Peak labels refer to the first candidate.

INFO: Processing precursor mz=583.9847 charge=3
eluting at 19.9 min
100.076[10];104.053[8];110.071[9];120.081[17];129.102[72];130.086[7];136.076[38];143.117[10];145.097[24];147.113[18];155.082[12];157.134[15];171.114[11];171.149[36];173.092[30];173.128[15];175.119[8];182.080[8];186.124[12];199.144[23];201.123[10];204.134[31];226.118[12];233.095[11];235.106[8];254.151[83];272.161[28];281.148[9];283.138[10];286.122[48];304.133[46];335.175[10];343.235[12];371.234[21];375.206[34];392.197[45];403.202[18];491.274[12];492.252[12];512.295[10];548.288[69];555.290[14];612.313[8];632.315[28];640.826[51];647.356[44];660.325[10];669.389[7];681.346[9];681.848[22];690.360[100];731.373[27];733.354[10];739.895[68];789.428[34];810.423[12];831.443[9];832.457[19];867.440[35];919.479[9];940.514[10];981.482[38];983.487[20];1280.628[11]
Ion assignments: {"147.113": "y1 +K", "204.134": "y2 +G", "335.175": "y3 +M", "392.197": "y4 +G", "548.288": "y6 +GV", "647.356": "y7 +V", "810.423": "y8 +Y", "867.440": "y9 +G", "981.482": "y10 +N", "555.290": "y11++ +K", "612.313": "y12++ +N", "1280.628": "y13 +G", "640.826": "y13++", "690.360": "y14++ +V", "739.895": "y15++ +V", "789.428": "y16++ +V", "173.092": "b2 +AT", "272.161": "b3 +V", "371.234": "b4 +V", "940.514": "b10", "129.102": "y1-H2O", "130.086": "y1-NH3", "186.124": "y2-H2O", "632.315": "y13-NH3++", "681.848": "y14-NH3++", "731.373": "y15-NH3++", "831.443": "y17-NH3++", "155.082": "b2-H2O", "254.151": "b3-H2O", "145.097": "a2", "343.235": "a4", "171.149": "int(VV-CO)", "173.128": "int(TV-CO)", "199.144": "int(VV)", "201.123": "int(TV)", "104.053": "imm M", "136.076": "imm Y"}
Likeliest peptide: ATVVVGNKNGYVGVGMGK
Conf.: near certain, 99%
PTMs: none | Theoretical neutral mass: 1748.9243 Da | Species: Methanococcus maripaludis | Observed mass: 1748.932 Da | Residues the ladder does not order: A1-T2, G13-V14

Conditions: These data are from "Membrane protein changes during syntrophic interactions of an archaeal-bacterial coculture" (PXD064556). Organisms in this study: Nitratidesulfovibrio vulgaris str. Hildenborough and Methanococcus maripaludis S2. Experimental condition: treatment: monoculture; material: whole cells; medium: CCMA medium, anaerobic, 37 °C; time: stationary phase. Digestion of the proteins employed trypsin. Acquisition details: instrument Orbitrap Exploris 480, fragmentation HCD.